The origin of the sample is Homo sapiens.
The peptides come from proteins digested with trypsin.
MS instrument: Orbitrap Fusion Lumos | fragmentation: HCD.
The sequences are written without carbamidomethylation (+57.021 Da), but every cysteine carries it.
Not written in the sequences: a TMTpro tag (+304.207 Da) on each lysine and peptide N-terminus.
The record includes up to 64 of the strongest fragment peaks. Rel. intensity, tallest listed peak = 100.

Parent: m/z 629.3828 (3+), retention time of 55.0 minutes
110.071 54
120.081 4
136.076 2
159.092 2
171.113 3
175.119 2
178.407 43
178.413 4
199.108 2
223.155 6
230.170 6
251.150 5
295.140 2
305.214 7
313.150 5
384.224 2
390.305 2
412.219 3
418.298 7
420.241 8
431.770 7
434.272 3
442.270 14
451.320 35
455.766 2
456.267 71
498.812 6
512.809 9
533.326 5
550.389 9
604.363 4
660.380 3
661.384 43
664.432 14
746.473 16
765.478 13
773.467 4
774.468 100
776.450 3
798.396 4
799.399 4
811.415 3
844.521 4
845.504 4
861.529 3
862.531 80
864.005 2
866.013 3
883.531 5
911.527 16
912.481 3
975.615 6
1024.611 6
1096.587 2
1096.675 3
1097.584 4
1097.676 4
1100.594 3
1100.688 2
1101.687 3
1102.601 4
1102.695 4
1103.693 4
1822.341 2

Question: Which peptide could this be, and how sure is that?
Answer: DIAGIHLPTNVK
How sure: almost certain, 99%

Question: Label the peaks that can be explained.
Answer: 110.071 = immonium H, 171.113 = int. GI, 199.108 = int. PT, 223.155 = int. IH-28, 251.150 = int. IH, 295.140 = int. PTN-18, 305.214 = whole tag, 313.150 = int. PTN, 412.219 = int. PTNV, 420.241 = b1, 431.770 = y5^2, 451.320 = y1, 456.267 = b6^2, 512.809 = b7^2, 533.326 = b2, 550.389 = y2, 604.363 = b3, 661.384 = b4, 664.432 = y3, 746.473 = a5, 765.478 = y4, 774.468 = b5, 844.521 = y5-18, 845.504 = y5-17, 862.531 = y5, 883.531 = a6, 911.527 = b6, 975.615 = y6, 1024.611 = b7